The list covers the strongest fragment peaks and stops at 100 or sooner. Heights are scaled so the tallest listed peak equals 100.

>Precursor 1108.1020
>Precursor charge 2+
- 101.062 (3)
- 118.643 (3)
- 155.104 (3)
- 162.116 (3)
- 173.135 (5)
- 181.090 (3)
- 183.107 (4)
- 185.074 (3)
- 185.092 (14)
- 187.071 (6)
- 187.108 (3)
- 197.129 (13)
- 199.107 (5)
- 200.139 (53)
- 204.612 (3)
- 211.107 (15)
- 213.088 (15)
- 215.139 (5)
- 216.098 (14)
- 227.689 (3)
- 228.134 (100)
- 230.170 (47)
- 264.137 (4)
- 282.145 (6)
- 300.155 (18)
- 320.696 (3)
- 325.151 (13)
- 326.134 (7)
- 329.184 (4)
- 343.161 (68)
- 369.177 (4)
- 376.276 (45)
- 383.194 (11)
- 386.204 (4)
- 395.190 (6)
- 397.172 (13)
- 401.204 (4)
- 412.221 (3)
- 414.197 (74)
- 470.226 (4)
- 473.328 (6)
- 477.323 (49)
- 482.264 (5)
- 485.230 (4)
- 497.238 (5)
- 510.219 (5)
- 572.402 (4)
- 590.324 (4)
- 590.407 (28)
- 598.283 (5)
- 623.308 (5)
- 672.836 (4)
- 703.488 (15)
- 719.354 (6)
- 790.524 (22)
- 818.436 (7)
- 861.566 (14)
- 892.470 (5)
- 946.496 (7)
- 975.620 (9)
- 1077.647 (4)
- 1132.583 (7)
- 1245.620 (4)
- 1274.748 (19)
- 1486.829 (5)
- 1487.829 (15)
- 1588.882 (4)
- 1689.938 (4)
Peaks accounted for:
* 376.28 = y1
* 477.32 = y2
* 590.41 = y3
* 703.49 = y4
* 790.52 = y5
* 861.57 = y6
* 1274.75 = y10
* 1486.83 = y12
* 228.13 = b2
* 343.16 = b3
* 414.20 = b4
* 572.40 = y3-H2O
* 211.11 = b2-NH3
* 325.15 = b3-H2O
* 326.13 = b3-NH3
* 397.17 = b4-NH3
* 200.14 = a2
* 386.20 = a4
* 185.09 = internal PD-CO
* 187.07 = internal DA
* 197.13 = internal IT-H2O
* 199.11 = internal TP
* 213.09 = internal PD
* 215.14 = internal IT
* 216.10 = internal TN
* 300.16 = internal LDA
* 401.20 = internal DAIT
* 230.17 = cleaved tag
Peptide matches:
1) NLDAITTPDPTTNASLLTK(tmt) (prob. 99%)
Modified residues: a TMT 6/10/11-plex tag on K19; Molecular formula: C93[13C]4H164N23[15N]O34; Theoretical neutral mass: 2214.1946 Da; Mass error: -2.3 ppm; Share of listed intensity explained: 78%; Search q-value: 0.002; From protein: Interleukin-6 (IL6, P05231); Location: 160-178; Protein's organism: Homo sapiens; Stretches of unproven order: N1-L2, I5-T7, P8-D9, P10-N13

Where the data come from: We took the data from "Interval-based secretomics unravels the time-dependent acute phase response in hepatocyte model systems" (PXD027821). Species of origin: Homo sapiens. Sample details: material: secretome (cell culture supernatant). Peptides were produced with trypsin as the protease. The measurements were made on Q Exactive.